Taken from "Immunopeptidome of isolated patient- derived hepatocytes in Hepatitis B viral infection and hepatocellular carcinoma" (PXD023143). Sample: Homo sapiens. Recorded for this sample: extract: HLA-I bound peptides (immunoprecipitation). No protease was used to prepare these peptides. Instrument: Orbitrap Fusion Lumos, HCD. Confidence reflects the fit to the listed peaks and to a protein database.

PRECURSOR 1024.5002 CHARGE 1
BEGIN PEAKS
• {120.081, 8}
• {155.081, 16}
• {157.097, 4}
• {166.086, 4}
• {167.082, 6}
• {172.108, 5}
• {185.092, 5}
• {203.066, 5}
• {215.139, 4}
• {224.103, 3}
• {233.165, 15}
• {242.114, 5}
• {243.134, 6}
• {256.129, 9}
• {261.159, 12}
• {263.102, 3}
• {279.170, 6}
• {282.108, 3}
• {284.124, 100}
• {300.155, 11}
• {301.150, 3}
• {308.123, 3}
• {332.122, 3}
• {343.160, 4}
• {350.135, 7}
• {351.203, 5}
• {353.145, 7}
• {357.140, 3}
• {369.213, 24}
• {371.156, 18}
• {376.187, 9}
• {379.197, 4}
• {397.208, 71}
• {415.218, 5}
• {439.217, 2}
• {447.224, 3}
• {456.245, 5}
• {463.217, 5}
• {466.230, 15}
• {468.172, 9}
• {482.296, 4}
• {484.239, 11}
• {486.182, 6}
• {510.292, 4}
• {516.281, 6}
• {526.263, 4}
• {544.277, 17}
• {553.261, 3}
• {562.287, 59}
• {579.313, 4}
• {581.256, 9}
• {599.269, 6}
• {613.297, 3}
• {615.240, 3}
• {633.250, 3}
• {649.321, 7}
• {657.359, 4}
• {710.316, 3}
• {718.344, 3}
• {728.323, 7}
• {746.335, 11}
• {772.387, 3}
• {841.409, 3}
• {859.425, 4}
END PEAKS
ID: LFDSPGELF - firm, 99%
Mods: none; Molecular formula: C49H69N9O15; Calculated monoisotopic mass: 1023.4913 Da; Share of listed intensity explained: 64%; Cleavages seen: 5 of 8; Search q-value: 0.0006
Fragment ions: 120.081 immonium F, 166.086 y1, 224.103 internal SPG-H2O, 233.165 a2, 242.114 internal SPG, 261.159 b2, 279.170 y2, 284.124 internal PGE, 300.155 internal GEL, 332.122 internal FDS-H2O, 350.135 internal FDS, 357.140 internal DSPG, 371.156 internal SPGE, 376.187 b3, 397.208 internal PGEL, 447.224 y4-H2O, 463.217 b4, 544.277 y5-H2O, 562.287 y5, 649.321 y6, 718.344 a7, 728.323 b7-H2O, 746.335 b7, 841.409 b8-H2O, 859.425 b8